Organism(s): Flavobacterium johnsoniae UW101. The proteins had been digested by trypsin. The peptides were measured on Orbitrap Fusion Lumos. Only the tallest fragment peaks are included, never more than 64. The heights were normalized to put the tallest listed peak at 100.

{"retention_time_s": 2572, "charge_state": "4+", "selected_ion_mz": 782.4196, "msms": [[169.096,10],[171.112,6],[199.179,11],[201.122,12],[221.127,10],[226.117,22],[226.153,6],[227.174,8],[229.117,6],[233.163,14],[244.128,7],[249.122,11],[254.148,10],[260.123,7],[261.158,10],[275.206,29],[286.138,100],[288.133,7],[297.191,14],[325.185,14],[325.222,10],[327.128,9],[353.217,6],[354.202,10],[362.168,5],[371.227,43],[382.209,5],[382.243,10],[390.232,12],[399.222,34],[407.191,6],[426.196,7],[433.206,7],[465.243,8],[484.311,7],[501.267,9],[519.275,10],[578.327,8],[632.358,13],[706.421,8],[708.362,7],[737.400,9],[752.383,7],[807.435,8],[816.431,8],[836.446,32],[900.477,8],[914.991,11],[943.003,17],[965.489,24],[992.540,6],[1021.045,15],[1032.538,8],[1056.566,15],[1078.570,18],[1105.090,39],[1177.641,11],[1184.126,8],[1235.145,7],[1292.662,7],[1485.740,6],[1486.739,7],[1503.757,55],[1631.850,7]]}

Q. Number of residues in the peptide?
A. 30 residues long.

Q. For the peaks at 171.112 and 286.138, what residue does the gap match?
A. The gap comes to 115.026. The residue that fits is aspartate (D), residue mass 115.027.

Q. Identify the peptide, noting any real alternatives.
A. IGDIIFTGTPAGVGPVKPNDVLEGFLEDKK
Probability correct: 0.99

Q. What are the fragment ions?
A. 169.10 is int(PA); 171.11 is b2; 199.18 is int(II-CO); 201.12 is int(DI-CO); 221.13 is int(FT-CO); 226.12 is int(PAG); 226.15 is int(KP); 227.17 is int(II); 229.12 is int(DI); 233.16 is int(IF-CO); 244.13 is int(DK); 249.12 is int(FT); 254.15 is int(VGP); 260.12 is int(TGT); 261.16 is int(IF); 275.21 is y2; 286.14 is b3; 325.19 is int(PAGV); 325.22 is int(PVK); 327.13 is int(PND); 353.22 is int(VGPV); 371.23 is a4; 382.21 is int(PAGVG); 382.24 is int(GPVK); 390.23 is y3; 399.22 is b4; 407.19 is int(FTGT); 426.20 is int(PNDV); 501.27 is y4-H2O; 519.28 is y4; 632.36 is y5; 752.38 is y13++; 816.43 is y14++; 836.45 is y7; 900.48 is b9-H2O; 943.00 is y17++; 965.49 is y8; 992.54 is y18++; 1021.05 is y19++; 1056.57 is y20++; 1078.57 is y9; 1105.09 is y21++; 1177.64 is y10; 1184.13 is y23++; 1292.66 is y11; 1485.74 is y13-H2O; 1486.74 is y13-NH3; 1503.76 is y13; 1631.85 is y14

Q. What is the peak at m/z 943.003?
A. The ion y17++ gives the peak at m/z 943.003; it corresponds to the last 17 residues (GPVKPNDVLEGFLEDKK), charge 2+.